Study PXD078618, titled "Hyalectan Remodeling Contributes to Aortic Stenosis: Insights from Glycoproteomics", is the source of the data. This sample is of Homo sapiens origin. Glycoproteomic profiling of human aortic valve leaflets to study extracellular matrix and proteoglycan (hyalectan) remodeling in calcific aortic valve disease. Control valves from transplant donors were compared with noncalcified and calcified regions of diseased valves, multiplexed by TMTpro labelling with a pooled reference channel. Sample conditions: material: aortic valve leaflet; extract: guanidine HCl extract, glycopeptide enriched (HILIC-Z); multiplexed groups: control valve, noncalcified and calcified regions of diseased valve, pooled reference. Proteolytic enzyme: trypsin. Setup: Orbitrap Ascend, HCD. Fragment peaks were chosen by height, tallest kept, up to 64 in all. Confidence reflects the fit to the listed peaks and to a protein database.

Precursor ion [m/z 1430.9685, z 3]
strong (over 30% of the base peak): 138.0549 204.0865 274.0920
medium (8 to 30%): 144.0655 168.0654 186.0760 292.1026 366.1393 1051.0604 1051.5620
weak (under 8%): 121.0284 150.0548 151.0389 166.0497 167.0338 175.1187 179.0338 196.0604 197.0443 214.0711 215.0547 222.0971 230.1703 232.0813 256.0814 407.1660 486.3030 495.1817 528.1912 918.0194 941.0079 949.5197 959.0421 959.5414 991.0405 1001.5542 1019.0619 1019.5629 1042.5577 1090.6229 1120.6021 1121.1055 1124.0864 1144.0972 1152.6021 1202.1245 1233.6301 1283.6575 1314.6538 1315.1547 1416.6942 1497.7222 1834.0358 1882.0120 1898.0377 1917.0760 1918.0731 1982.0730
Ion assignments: 175.1187 is y1, 486.3030 is y4, 1090.6229 is y10, 1152.6021 is b8, 1001.5542 is b7-CH4SO, 138.0549 is HexNAc fragment oxonium, 144.0655 is HexNAc fragment oxonium, 168.0654 is HexNAc-2H2O oxonium, 186.0760 is HexNAc-H2O oxonium, 204.0865 is HexNAc oxonium, 274.0920 is NeuAc-H2O oxonium, 292.1026 is NeuAc oxonium, 366.1393 is HexHexNAc oxonium, 528.1912 is Hex2HexNAc oxonium, 949.5197 is Y0++, 1051.0604 is Y1++, 1124.0864 is Y1+Fuc++, 1233.6301 is Y3++, 1314.6538 is Y4++, 1898.0377 is Y0, 1051.5620 is Y1++ isotope, 1315.1547 is Y4++ isotope
Match: [TMTpro]-M[Oxidation]IEN[Glycan:HexNAc5Hex4Fuc1NeuAc2]GSLSFLPTLR selected as M+1 (prob. 0.90)
PTMs: a TMTpro tag on the N-terminus, oxidation on M1 and an N-glycan of composition HexNAc5Hex4Fuc1NeuAc2 on N4
Formula: C170[13C]7H290N26[15N]2O90S
Explained intensity: 81%
Source protein: Biglycan (BGN, P21810)
Order taken from the database: M1-N4, G5-S8, F9-L10, P11-L13